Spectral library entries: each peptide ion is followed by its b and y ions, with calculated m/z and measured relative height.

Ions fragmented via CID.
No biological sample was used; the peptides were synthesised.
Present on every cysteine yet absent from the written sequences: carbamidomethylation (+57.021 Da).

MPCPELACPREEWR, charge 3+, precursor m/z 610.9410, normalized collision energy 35
175.119/1% y1+
181.103/1% y2++
229.101/1% b2+
310.145/1% y4++
361.198/16% y2+
388.196/1% y5++
389.131/13% b3+
436.722/2% y6++
486.184/1% b4+
490.241/1% y3+
516.738/3% y7++
552.256/7% y8++
606.770/1% b10++
615.227/1% b5+
619.283/1% y4+
671.291/1% b11++
673.320/7% y10++
721.846/100% y11++
728.311/1% b6+
735.812/16% b12++
775.385/1% y5+
799.348/1% b7+
801.861/40% y12++
828.852/1% b13++
850.388/40% y13++
872.437/1% y6+
959.378/1% b8+
1032.468/1% y7+
1056.431/1% b9+
1103.505/1% y8+
1212.532/1% b10+
1341.575/1% b11+

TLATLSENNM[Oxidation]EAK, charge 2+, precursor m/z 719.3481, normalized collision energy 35
215.139/3% b2+
218.150/3% y2+
286.176/5% b3+
347.193/4% y3+
387.224/8% b4+
426.182/1% y7++
469.698/1% y8++
494.228/6% y4+
500.308/12% b5+
526.240/5% y9++
576.764/9% y10++
587.340/8% b6+
608.271/11% y5+
612.282/43% y11++
668.824/3% y12++
716.383/1% b7+
722.314/1% y6+
830.425/3% b8+
851.356/37% y7+
938.388/100% y8+
944.468/3% b9+
1051.472/23% y9+
1091.504/4% b10+
1152.520/20% y10+
1220.546/7% b11+
1223.557/15% y11+
1291.583/9% b12+

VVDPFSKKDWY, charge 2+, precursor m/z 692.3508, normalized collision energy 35
199.144/1% b2+
314.171/9% b3+
368.160/5% y2+
370.192/1% y5++
387.213/1% b7++
411.224/1% b4+
451.261/1% b8++
483.187/6% y3+
487.243/5% y7++
508.774/2% b9++
535.769/100% y8++
558.292/2% b5+
593.282/63% y9++
601.814/53% b10++
611.282/5% y4+
642.817/13% y10++
645.324/5% b6+
739.377/3% y5+
773.419/3% b7+
826.409/8% y6+
901.514/3% b8+
973.478/4% y7+
1016.541/10% b9+
1070.531/34% y8+
1185.557/8% y9+
1202.620/3% b10+

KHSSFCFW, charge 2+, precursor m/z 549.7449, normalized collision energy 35
205.097/29% y1+
220.616/1% b4++
266.161/15% b2+
294.150/1% b5++
352.166/35% y2+
353.193/16% b3+
374.166/9% b6++
440.225/7% b4+
447.700/42% b7++
485.697/3% y7++
512.196/22% y3+
587.294/17% b5+
659.265/6% y4+
746.297/6% y5+
747.324/49% b6+
833.329/11% y6+
894.393/100% b7+
970.388/3% y7+

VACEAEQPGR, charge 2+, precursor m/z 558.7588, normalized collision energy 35
171.113/1% b2+
175.119/3% y1+
232.140/3% y2+
329.169/100% y6++
329.193/100% y3+
331.143/13% b3+
457.252/34% y4+
460.186/12% b4+
473.706/93% y8++
509.225/12% y9++
531.223/19% b5+
586.294/36% y5+
657.331/33% y6+
660.266/23% b6+
786.374/28% y7+
788.324/69% b7+
885.377/2% b8+
942.399/2% b9+
946.405/12% y8+
1017.442/2% y9+

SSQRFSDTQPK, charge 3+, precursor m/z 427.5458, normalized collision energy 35
147.113/8% y1+
175.071/19% b2+
230.119/3% b4++
244.166/11% y2+
294.653/3% y5++
303.653/8% b5++
338.169/10% y6++
347.169/15% b6++
372.224/5% y3+
404.683/13% b7++
455.207/6% b8++
459.231/4% b4+
473.272/15% y4+
489.754/25% y8++
519.236/14% b9++
553.783/100% y9++
567.762/7% b10++
588.299/31% y5+
597.299/14% y10++
606.299/3% b5+
675.331/11% y6+
693.331/3% b6+
808.358/1% b7+
822.399/1% y7+
909.406/1% b8+
978.500/1% y8+
1037.465/1% b9+

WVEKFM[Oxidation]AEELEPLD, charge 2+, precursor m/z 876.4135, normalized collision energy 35
247.129/1% y2+
286.155/1% b2+
344.182/39% y3+
415.198/2% b3+
473.224/7% y4+
519.242/1% b8++
543.293/2% b4+
583.763/1% b9++
586.308/3% y5+
640.305/2% b10++
669.318/1% y11++
690.361/2% b5+
704.826/6% b11++
715.351/9% y6+
733.840/3% y12++
753.353/9% b12++
783.374/2% y13++
809.895/28% b13++
837.396/11% b6+
844.393/17% y7+
908.433/4% b7+
915.431/5% y8+
1037.476/13% b8+
1062.466/3% y9+
1166.519/7% b9+
1209.534/2% y10+
1279.603/17% b10+
1337.629/2% y11+
1408.645/100% b11+
1466.672/4% y12+
1618.782/1% b13+

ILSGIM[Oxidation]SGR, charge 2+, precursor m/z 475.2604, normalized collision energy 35
175.119/1% y1+
227.175/23% b2+
232.140/1% y2+
290.150/1% y5++
314.207/5% b3+
318.660/1% y6++
319.172/3% y3+
362.176/25% y7++
371.229/2% b4+
418.718/8% y8++
466.208/100% y4+
484.313/2% b5+
579.292/3% y5+
631.348/2% b6+
636.313/11% y6+
718.380/1% b7+
723.345/100% y7+
775.402/1% b8+
836.429/3% y8+

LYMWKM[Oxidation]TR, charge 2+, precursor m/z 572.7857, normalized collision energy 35
175.119/2% y1+
276.152/6% y4++
276.167/6% y2+
277.155/36% b2+
369.192/8% y5++
408.195/11% b3+
423.202/19% y3+
434.712/100% y6++
435.206/100% b6++
485.730/1% b7++
516.244/54% y7++
551.297/45% y4+
594.274/8% b4+
722.369/2% b5+
737.376/65% y5+
868.417/63% y6+
869.405/24% b6+
970.453/2% b7+
1031.480/1% y7+

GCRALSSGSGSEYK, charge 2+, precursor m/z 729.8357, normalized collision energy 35
218.059/1% b2+
310.176/31% y2+
364.167/1% y7++
374.160/6% b3+
395.187/1% b8++
438.703/1% b9++
439.219/2% y3+
445.198/4% b4+
451.199/1% y9++
467.214/1% b10++
510.730/1% b11++
526.251/4% y4+
543.259/1% y11++
558.282/17% b5+
575.251/3% b12++
583.272/7% y5+
621.310/4% y12++
645.314/9% b6+
656.783/3% b13++
670.304/5% y6+
701.325/3% y13++
732.346/2% b7+
789.367/8% b8+
814.358/12% y8+
876.399/10% b9+
901.390/22% y9+
933.421/11% b10+
1014.474/6% y10+
1020.453/11% b11+
1085.511/11% y11+
1149.495/100% b12+
1241.612/1% y12+
1312.559/29% b13+
1401.643/1% y13+